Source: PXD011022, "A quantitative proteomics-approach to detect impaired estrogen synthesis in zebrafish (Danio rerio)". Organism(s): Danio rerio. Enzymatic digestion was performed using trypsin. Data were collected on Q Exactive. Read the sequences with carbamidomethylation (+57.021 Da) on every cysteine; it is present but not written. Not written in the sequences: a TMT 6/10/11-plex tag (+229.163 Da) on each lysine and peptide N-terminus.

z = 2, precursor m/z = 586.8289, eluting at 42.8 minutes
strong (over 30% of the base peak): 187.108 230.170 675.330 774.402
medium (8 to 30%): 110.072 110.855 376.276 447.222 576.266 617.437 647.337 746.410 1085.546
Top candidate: GCEVVVIPA
Probability correct: 99%
Could also be: none close
Modifications: only the fixed ones
Elemental formula: C49[13C]4H90N11[15N]O15S
Mass error: -3.5 ppm
Explained intensity: 84%
Cleavages seen: 5 of 8
Observed mass: 1171.643 Da
Termini: one end was not made by the enzyme
Order not shown by the fragments: G1-C2, V6-I7, P8-A9
Interpreted peaks:
  774.40 b5+
  675.33 b4+
  230.17 cleaved tag
  187.11 y2+
  576.27 b3+
  746.41 a5+
  647.34 a4+
  447.22 b2+